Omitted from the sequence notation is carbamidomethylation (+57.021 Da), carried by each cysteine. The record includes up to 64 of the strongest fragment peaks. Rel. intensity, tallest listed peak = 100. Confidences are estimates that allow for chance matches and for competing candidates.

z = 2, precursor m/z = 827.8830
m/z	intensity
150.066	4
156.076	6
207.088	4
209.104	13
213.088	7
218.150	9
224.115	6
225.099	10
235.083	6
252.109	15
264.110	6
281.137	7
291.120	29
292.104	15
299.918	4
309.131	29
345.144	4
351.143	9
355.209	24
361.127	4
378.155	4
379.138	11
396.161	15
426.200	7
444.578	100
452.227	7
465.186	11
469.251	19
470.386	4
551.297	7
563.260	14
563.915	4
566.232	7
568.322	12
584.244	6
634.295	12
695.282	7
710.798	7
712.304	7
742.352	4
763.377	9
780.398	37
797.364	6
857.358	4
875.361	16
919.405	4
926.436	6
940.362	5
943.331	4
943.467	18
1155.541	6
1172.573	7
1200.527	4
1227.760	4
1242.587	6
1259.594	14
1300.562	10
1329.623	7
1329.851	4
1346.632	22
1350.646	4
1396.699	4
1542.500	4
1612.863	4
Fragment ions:
| m/z | ion |
|---|---|
| 218.150 | y2 +AK |
| 355.209 | y3 +H |
| 469.251 | y4 +N |
| 568.322 | y5 +V |
| 780.398 | y7 +PD |
| 943.467 | y8 +Y |
| 1172.573 | y10 +TQ |
| 1259.594 | y11 +S |
| 1346.632 | y12 +S |
| 742.352 | y13++ +H |
| 309.131 | b3 +GNH |
| 396.161 | b4 +S |
| 584.244 | b6 +ST |
| 712.304 | b7 +Q |
| 875.361 | b8 +Y |
| 1300.562 | b12 |
| 452.227 | y4-NH3 |
| 551.297 | y5-NH3 |
| 763.377 | y7-NH3 |
| 926.436 | y8-NH3 |
| 1155.541 | y10-NH3 |
| 1242.587 | y11-NH3 |
| 1329.623 | y12-NH3 |
| 291.120 | b3-H2O |
| 292.104 | b3-NH3 |
| 378.155 | b4-H2O |
| 379.138 | b4-NH3 |
| 465.186 | b5-H2O |
| 566.232 | b6-H2O |
| 695.282 | b7-NH3 |
| 857.358 | b8-H2O |
| 710.798 | b13-NH3++ |
| 281.137 | a3 |
| 207.088 | int HS-H2O |
| 209.104 | int HA |
| 213.088 | int PD |
| 224.115 | int NH-CO |
| 225.099 | int HS |
| 252.109 | int NH |
| 426.200 | int PDVN |
| 563.260 | int PDVNH |
| 634.295 | int PDVNHA |
Top hit: GNHSSTQYPDVNHAK
Estimated probability: 0.99
Mods: none; Molecular formula: C69H103N23O25; Calculated mass: 1653.7495 Da; Explained intensity: 71%; Residues the ladder does not order: G1-N2, P9-D10, A14-K15

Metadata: Species of origin: Homo sapiens. Tandem mass spectra were obtained by HCD.